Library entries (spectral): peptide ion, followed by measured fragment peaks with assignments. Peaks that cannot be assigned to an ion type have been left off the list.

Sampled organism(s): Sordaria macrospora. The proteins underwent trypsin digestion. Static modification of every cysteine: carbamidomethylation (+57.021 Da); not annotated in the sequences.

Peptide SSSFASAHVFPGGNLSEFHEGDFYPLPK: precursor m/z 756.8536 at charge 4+
- {226.155, 13} [y2-H2O]
- {235.108, 5} [int. SF]
- {237.135, 4} [int. HV]
- {244.093, 17} [b3-H2O]
- {244.166, 75} [y2]
- {296.134, 7} [int. SAH]
- {326.146, 5} [int. PGGN]
- {367.171, 6} [int. ASAH]
- {395.202, 5} [int. SAHV]
- {454.302, 23} [y4]
- {617.367, 4} [y5]
- {764.436, 15} [y6]
- {775.339, 9} [b8]
- {874.407, 12} [b9]
- {936.484, 19} [y8]
- {1021.478, 14} [b10]
- {1065.527, 19} [y9]
- {1202.590, 26} [y10]
- {1565.738, 28} [y13]
- {1849.865, 6} [y16]
- {1906.892, 18} [y17]
- {2003.944, 100} [y18]
- {2151.020, 44} [y19]
- {2616.237, 20} [y24]
Confidence: good, 90%

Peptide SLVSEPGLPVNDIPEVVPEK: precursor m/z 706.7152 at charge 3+
- {147.110, 8} [y1]
- {155.081, 6} [int. PG]
- {169.133, 9} [int. PV-CO]
- {173.129, 19} [a2]
- {183.149, 15} [int. LP-CO]
- {197.129, 5} [int. PV]
- {199.108, 3} [int. EP-CO]
- {201.123, 19} [b2]
- {211.144, 12} [int. LP]
- {217.082, 3} [int. SE]
- {227.103, 14} [int. EP]
- {230.078, 2} [int. ND]
- {258.146, 2} [y2-H2O]
- {268.165, 5} [int. PGL]
- {300.191, 7} [b3]
- {311.171, 4} [int. PVN]
- {326.171, 14} [int. DIP]
- {355.198, 2} [y3-H2O]
- {369.214, 2} [b4-H2O]
- {373.208, 57} [y3]
- {425.239, 9} [int. PEVV]
- {426.197, 23} [int. PVND]
- {464.286, 4} [int. PGLPV]
- {472.279, 6} [y4]
- {516.268, 2} [b5]
- {539.284, 3} [int. PVNDI]
- {571.346, 4} [y5]
- {670.345, 2} [b7]
- {700.393, 2} [y6]
- {765.406, 11} [b8-H2O]
- {783.423, 17} [b8]
- {797.440, 100} [y7]
- {862.460, 13} [b9-H2O]
- {1139.586, 8} [y10]
- {1335.695, 9} [y12]
Confidence: firm, 99%

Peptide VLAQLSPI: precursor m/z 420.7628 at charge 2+
- {60.045, 5} [immonium S]
- {70.066, 61} [immonium P]
- {72.081, 17} [immonium V]
- {86.097, 24} [immonium L/I]
- {101.071, 5} [immonium Q]
- {132.102, 1} [y1]
- {157.097, 2} [int. SP-CO]
- {185.092, 3} [int. SP]
- {185.129, 3} [int. LA]
- {185.165, 20} [a2]
- {200.103, 15} [int. AQ]
- {201.123, 2} [int. LS]
- {213.159, 17} [b2]
- {229.154, 100} [y2]
- {242.149, 3} [int. QL]
- {284.197, 3} [b3]
- {311.170, 3} [int. QLS-H2O]
- {313.186, 15} [int. LAQ]
- {316.185, 6} [y3]
- {329.181, 3} [int. QLS]
- {400.220, 4} [int. AQLS]
- {412.254, 7} [b4]
- {426.271, 2} [int. LAQL]
- {525.338, 3} [b5]
- {594.359, 2} [b6-H2O]
Confidence: firm, 99%